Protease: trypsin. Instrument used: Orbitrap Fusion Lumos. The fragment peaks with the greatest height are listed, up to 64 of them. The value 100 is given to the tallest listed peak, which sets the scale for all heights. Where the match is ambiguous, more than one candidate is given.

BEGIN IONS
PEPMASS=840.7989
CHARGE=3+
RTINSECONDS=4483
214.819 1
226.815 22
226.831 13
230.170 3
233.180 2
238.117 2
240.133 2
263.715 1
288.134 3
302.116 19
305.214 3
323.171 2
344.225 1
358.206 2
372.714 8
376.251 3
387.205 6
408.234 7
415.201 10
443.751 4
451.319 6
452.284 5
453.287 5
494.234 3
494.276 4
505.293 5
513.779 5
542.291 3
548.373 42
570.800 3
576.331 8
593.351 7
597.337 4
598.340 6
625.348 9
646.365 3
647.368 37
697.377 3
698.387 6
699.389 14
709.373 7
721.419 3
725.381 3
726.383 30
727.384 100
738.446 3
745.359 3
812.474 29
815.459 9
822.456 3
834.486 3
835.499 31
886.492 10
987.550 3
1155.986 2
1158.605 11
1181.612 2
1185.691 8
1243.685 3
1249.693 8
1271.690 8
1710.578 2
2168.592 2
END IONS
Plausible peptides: {"(tmtpro)-AEAAPAATGGGIPGM(ox)LPW(kyn)PK(tmtpro)": 0.65, "(tmtpro)-AEAAPAATGGGIP(ox)GMLPW(kyn)PK(tmtpro)": 0.25}
What each peak is, assuming the first: 240.13 (AAP internal), 302.12 (PGM(ox) internal), 305.21 (intact tag), 376.25 (b1+), 415.20 (IPGM(ox) internal), 451.32 (y1+), 505.29 (b2+), 548.37 (y2+), 576.33 (b3+), 593.35 (y8-CH4SO++), 625.35 (y8++), 647.37 (b4+), 721.42 (y3-NH3+), 738.45 (y3+), 815.46 (b6+), 835.50 (y4+), 886.49 (b7+), 987.55 (b8+), 1158.61 (b11+), 1185.69 (y8-CH4SO+), 1249.69 (y8+), 1271.69 (b12+)